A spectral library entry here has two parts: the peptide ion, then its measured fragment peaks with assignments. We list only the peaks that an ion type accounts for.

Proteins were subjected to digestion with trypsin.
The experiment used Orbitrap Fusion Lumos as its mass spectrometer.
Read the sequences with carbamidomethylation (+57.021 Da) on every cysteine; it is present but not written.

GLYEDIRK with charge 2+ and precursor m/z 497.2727
129.102	3	y1-H2O
130.086	1	y1-NH3
136.075	56	immonium Y
143.118	54	a2
147.113	3	y1
171.113	9	b2
265.117	9	internal YE-CO
293.113	6	internal YE
303.215	3	y2
334.178	3	b3
399.273	1	y3-NH3
408.138	2	internal YED
416.297	40	y3
468.762	5	y7++
513.314	1	y4-H2O
514.259	1	internal EDIR
531.325	25	y4
642.353	6	y5-H2O
660.367	44	y5
805.420	2	y6-H2O
806.410	6	y6-NH3
823.429	100	y6
847.424	1	b7
993.537	13	p
Certainty: 0.99

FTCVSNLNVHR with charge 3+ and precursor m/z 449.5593
110.071	9	immonium H
120.080	96	immonium F
133.043	26	immonium C(cam)
158.092	10	y1-NH3
175.119	100	y1
221.128	25	a2
232.111	55	internal CV-CO
249.122	7	b2
260.106	7	internal CV
262.084	23	internal TC
295.151	5	y2-NH3
312.177	23	y2
391.140	5	b3-H2O
411.246	17	y3
508.261	5	y4-NH3
525.288	45	y4
638.369	17	y5
752.417	18	y6
822.417	17	y7-NH3
839.446	87	y7
938.513	24	y8
Certainty: 0.99

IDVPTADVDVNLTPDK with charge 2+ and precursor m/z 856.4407
129.102	14	y1-H2O
130.086	10	y1-NH3
147.112	19	y1
171.113	32	internal PT-CO
181.097	14	internal PT-H2O
199.107	27	internal PT
201.123	28	a2
229.118	87	b2
252.134	15	internal PTA-H2O
262.139	13	y2
270.144	11	internal PTA
359.192	100	y3
385.171	45	internal PTAD
442.232	10	y4-H2O
460.239	31	y4
484.240	12	internal PTADV
599.268	29	internal PTADVD
687.365	16	y6
786.432	22	y7
901.454	37	y8
1000.525	31	y9
1115.555	32	y10
1186.595	48	y11
1287.648	33	y12
1384.693	84	y13
Certainty: 0.99